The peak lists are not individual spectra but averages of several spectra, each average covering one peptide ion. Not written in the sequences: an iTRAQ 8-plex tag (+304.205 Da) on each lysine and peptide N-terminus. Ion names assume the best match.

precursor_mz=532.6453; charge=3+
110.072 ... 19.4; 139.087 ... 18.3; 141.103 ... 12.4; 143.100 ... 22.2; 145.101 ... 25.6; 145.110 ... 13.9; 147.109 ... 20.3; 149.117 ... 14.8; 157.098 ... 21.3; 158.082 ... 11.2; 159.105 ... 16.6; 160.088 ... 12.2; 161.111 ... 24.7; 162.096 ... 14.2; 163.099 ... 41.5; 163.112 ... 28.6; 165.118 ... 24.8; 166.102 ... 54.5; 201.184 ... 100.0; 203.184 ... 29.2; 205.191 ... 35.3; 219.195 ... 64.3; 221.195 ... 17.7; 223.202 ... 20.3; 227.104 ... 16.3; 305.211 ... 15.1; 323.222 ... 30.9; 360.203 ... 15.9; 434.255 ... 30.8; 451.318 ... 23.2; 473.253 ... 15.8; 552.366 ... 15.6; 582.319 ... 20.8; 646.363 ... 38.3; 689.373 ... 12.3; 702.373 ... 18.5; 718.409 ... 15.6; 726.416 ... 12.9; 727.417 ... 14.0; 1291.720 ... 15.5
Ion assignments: 451.318 = y1; 552.366 = y2; 434.255 = b1; 360.203 = b3 2+; 473.253 = b5 2+; 702.373 = b3-NH3; 305.211 = cleaved tag
Call: EERPEVTK, 90%
Modified residues: only the fixed ones; Elemental formula: C55[13C]14H118N18[15N]2O22; Theoretical neutral mass: 1594.9140 Da; Cleavages seen: 5 of 7; Protein: Transcription elongation factor GreB (greB, P30128); Protein positions: 24-31; Organism: Escherichia coli; Order not shown by the fragments: E2-R3, P4-E5

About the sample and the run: The biological material was derived from Escherichia coli. Frag. method: HCD.